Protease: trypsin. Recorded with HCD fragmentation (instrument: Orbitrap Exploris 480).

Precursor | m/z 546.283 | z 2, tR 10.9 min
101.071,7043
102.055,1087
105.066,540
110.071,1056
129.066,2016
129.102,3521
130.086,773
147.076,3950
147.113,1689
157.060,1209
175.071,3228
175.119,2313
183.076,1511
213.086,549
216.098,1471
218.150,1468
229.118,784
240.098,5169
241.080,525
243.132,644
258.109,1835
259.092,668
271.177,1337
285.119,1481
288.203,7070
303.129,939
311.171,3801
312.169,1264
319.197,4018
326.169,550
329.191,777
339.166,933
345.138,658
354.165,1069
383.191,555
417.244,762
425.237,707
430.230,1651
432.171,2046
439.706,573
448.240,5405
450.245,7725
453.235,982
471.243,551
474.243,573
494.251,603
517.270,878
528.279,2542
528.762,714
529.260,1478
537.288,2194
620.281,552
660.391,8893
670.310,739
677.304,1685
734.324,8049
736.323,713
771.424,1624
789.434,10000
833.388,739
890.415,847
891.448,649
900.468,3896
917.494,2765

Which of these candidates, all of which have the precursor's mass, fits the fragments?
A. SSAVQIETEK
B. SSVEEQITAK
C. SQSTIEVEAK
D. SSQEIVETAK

It is D, SSQEIVETAK.

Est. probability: 99%
Ion assignments:
mz,ion
789.434,y7
660.391,y6
450.245,y8-H2O++
101.071,imm. Q
448.240,y4
240.098,QE-H2O internal
319.197,y3
147.076,a2
900.468,y8-NH3
129.102,y1-H2O
175.071,b2
917.494,y8
432.171,b4
258.109,QE internal
147.113,y1
430.230,y4-H2O
771.424,y7-H2O
285.119,b3-H2O
216.098,SQ internal
218.150,y2
157.060,b2-H2O
102.055,imm. E
303.129,b3
229.118,VE internal
130.086,y1-NH3
345.138,SQE internal
243.132,EI internal
494.251,y9-NH3++
471.243,EIVE internal